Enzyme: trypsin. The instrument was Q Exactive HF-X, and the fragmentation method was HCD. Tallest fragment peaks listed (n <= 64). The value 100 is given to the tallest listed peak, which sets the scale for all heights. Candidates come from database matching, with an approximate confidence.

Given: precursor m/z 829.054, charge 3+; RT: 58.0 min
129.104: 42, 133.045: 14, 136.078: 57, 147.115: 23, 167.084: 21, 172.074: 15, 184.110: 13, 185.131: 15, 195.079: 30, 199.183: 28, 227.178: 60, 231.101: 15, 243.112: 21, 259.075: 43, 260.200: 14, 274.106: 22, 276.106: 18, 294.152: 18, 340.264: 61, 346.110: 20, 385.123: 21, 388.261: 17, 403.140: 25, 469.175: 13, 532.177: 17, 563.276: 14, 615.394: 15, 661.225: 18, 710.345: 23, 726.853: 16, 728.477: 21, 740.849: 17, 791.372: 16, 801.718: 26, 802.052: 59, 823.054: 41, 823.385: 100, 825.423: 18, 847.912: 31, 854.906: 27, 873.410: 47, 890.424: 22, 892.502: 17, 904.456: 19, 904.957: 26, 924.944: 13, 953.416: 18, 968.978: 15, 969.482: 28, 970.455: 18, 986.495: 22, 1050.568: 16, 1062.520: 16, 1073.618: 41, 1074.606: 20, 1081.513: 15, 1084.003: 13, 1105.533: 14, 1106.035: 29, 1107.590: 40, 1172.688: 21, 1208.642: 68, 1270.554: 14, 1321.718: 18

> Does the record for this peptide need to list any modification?
Yes. Reportable: oxidation on M2 and oxidation on M20.

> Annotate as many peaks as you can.
147.115 y1+ +K, 294.152 y2+ +M(ox), 953.416 y8+, 1081.513 y9+ +K, 726.853 y12++ +EEI, 791.372 y13++ +E, 847.912 y14++ +L, 904.456 y15++ +I, 968.978 y16++ +E, 1105.533 y19++ +SGE, 276.106 b2+ +QM(ox), 129.104 y1-H2O+, 259.075 b2-NH3+, 346.110 b3-NH3+, 532.177 b5-NH3+, 661.225 b6-NH3+, 823.054 precursor-H2O+++, 823.385 precursor-NH3+++, 274.106 internal SGE, 904.957 y15++ iso1, 969.482 y16++ iso1, 1106.035 y19++ iso1

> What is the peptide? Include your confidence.
QM(ox)SGEEILEEEIKEAQEMAM(ox)K
Confidence: 90%
Alternative assignments: QM(ox)SGEEILEEEIKEAQEM(ox)AMK (10%)